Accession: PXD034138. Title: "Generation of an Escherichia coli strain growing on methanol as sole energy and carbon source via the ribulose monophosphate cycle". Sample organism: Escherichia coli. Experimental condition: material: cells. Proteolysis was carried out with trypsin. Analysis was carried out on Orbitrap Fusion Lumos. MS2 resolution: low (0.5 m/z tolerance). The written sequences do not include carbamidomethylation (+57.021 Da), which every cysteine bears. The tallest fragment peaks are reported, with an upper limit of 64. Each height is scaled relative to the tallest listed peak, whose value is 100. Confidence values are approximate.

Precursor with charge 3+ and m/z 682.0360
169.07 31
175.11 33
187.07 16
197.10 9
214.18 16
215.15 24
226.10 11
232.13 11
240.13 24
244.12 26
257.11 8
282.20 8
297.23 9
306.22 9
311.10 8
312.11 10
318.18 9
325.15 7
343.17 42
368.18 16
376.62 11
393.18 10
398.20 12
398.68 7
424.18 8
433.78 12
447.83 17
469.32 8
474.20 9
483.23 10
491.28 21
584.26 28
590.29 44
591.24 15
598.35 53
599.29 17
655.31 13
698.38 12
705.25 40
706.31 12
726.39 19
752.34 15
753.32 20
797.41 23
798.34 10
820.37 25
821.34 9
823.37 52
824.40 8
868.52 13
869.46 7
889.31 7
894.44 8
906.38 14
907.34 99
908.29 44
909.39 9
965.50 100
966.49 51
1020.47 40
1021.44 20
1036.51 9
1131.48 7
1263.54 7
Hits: not identified